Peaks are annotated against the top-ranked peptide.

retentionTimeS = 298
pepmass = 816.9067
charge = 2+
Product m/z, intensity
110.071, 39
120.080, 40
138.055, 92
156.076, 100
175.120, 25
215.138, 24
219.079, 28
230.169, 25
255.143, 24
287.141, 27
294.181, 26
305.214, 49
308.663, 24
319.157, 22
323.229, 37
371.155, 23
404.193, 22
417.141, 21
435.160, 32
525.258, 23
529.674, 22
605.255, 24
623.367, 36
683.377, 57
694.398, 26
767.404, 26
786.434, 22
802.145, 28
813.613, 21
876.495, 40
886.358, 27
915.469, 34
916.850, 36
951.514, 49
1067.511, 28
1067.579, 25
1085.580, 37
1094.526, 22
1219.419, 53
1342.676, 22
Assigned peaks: 219.08 (b2); 305.21 (tag ion); 371.16 (b4-CH4SO); 417.14 (b4-H2O); 435.16 (b4); 605.26 (b6); 623.37 (y3); 786.43 (y4); 915.47 (y5); 1067.58 (y7-H2O); 1085.58 (y7)
What it could be:
1) AM[Oxidation]DTLGIEYGDK[TMTpro] (confident)
PTMs: oxidation on M2 and a TMTpro tag on K12; Calculated monoisotopic mass: 1631.8037 Da; Bonds covered: 7 of 11; Taxon: Homo sapiens; Measured neutral mass: 1631.799 Da; Stretches of unproven order: A1-M2, D3-T4, G10-K12

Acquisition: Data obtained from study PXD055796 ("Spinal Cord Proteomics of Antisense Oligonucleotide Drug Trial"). Sample source (organism): Homo sapiens. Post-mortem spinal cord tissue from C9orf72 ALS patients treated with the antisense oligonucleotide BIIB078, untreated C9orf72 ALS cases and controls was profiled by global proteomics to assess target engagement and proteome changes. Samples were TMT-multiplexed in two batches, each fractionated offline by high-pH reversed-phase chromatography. Experimental condition: run type: fraction series; material: spinal cord tissue; extract: high-pH reversed-phase peptide fraction; fraction: 49. Protein digestion was performed with trypsin. Acquired on Orbitrap Astral with HCD.